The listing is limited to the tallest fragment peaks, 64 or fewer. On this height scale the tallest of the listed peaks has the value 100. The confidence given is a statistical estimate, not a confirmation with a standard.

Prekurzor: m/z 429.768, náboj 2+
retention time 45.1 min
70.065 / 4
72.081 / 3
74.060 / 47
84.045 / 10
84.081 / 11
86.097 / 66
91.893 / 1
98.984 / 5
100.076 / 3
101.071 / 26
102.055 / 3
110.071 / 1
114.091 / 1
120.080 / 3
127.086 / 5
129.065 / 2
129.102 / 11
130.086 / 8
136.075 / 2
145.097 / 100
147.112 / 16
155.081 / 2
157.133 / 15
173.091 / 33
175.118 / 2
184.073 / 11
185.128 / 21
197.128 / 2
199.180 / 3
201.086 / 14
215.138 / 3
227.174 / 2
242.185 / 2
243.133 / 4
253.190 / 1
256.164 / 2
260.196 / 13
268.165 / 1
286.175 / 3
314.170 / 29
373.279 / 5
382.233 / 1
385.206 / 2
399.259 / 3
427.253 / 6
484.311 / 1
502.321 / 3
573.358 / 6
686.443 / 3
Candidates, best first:
1) TALAELLK 0.99
PTMs: none | Chemical formula: C39H71N9O12 | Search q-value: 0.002 | Protein match: Albumin (ALB, A0A6I9IHM8) | Protein's organism: Vicugna pacos | Neutral mass: 857.521 Da | Residues whose order the peaks leave open: T1-A2
Interpreted peaks: {"74.060": "a1", "84.045": "imm. E-H2O", "84.081": "imm. K-NH3", "86.097": "imm. L/I", "102.055": "imm. E", "129.102": "y1-H2O", "130.086": "y1-NH3", "145.097": "a2", "147.112": "y1", "155.081": "b2-H2O", "157.133": "int(AL-CO)", "173.091": "b2", "185.128": "int(AL)", "199.180": "int(LL-CO)", "201.086": "int(AE)", "215.138": "int(EL-CO)", "227.174": "int(LL)", "242.185": "y2-H2O", "243.133": "int(EL)", "256.164": "int(ALA)", "260.196": "y2", "268.165": "b3-H2O", "286.175": "b3", "314.170": "int(LAE)", "373.279": "y3", "385.206": "int(ALAE)", "427.253": "int(LAEL)", "484.311": "y4-H2O", "502.321": "y4", "573.358": "y5", "686.443": "y6"}

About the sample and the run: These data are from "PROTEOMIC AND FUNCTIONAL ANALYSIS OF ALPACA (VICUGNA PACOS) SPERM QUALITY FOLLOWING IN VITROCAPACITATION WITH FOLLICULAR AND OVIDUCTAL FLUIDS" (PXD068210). The sample is from Vicugna pacos. Sample details: material: follicular fluid; time: preovulatory (7-9 mm follicles). Proteins were cut into peptides with trypsin. Data were collected with HCD fragmentation on Q Exactive.